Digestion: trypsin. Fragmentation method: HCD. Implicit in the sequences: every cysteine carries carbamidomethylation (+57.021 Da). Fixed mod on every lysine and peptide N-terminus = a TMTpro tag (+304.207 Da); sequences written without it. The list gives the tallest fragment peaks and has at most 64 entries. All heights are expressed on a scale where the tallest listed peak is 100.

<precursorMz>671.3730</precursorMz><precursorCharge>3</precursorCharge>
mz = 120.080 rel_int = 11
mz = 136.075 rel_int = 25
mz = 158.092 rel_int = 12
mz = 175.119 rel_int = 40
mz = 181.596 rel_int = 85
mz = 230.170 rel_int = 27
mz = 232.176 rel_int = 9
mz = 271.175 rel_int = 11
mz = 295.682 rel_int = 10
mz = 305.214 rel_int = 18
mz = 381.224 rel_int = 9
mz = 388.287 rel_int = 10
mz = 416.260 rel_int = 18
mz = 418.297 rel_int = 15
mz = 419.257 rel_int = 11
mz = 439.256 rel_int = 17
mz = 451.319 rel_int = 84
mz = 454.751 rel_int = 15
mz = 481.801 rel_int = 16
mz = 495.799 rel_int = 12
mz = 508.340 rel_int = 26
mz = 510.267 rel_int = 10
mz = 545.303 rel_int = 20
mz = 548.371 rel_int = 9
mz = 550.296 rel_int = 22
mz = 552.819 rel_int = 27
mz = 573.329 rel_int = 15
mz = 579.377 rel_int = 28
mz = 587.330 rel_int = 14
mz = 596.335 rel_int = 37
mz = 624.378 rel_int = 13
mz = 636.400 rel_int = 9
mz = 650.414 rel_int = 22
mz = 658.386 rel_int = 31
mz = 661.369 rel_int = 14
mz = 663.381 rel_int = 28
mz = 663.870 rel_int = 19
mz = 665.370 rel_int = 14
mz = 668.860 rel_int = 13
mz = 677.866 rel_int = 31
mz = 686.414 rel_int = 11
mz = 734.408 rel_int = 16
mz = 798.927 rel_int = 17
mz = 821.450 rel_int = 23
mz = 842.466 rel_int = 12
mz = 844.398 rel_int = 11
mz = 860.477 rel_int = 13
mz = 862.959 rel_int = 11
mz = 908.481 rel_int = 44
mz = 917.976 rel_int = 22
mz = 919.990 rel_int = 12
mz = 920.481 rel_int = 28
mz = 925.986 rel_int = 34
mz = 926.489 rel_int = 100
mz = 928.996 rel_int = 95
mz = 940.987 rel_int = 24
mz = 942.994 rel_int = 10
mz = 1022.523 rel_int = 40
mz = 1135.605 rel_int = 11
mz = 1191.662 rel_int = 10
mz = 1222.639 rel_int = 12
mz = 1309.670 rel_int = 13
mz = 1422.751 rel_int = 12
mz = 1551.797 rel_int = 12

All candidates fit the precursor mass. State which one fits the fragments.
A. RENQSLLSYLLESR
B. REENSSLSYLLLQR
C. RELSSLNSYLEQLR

Pick C, RELSSLNSYLEQLR.

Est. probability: 99%
Peaks accounted for:
ion	m/z
Imm-Y	136.075
y1-NH3+	158.092
y1+	175.119
y2-NH3+	271.175
b2++	295.682
tag ion	305.214
y3+	416.260
b5++	439.256
b6++	495.799
y4+	545.303
b7++	552.819
b2-NH3+	573.329
b8-H2O++	587.330
b8++	596.335
y5+	658.386
precursor-H2O+++	665.370
b9-H2O++	668.860
b9++	677.866
b3-NH3+	686.414
b10++	734.408
b11++	798.927
y6+	821.450
b5-NH3+	860.477
b12++	862.959
y7+	908.481
y8+	1022.523
y9+	1135.605
b8+	1191.662
y10+	1222.639
y11+	1309.670
y12+	1422.751
y13+	1551.797